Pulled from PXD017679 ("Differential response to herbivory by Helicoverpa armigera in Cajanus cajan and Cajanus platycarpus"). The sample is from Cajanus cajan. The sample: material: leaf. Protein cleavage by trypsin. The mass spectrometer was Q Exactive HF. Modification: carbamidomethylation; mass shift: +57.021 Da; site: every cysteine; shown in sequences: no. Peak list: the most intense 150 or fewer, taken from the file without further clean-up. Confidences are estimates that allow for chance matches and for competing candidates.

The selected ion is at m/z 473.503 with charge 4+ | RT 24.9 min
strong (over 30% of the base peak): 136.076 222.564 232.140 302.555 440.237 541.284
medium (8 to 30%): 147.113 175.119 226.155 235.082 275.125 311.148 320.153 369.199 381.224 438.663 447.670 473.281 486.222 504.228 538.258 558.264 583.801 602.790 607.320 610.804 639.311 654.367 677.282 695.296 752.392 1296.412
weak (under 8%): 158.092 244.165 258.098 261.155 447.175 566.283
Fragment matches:
y1-17 158.092
y1 175.119
y2 232.140
y3 369.199
b3-17 381.224
y4 440.237
y5 541.284
b10^2+ 583.801
b5-17 607.320
b11-17^2+ 610.804
y6 654.367
Likeliest peptide: QLRPEKGENNAITAHGR - high, 90%
Mods: none | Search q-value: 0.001
Likely interfering peptide: HHQTYITNYNK, 3+, precursor 473.57. Ions: y1 147.113, y2 261.155, b2 275.125, b4 504.228, y4 538.258, y5 639.311, y6 752.392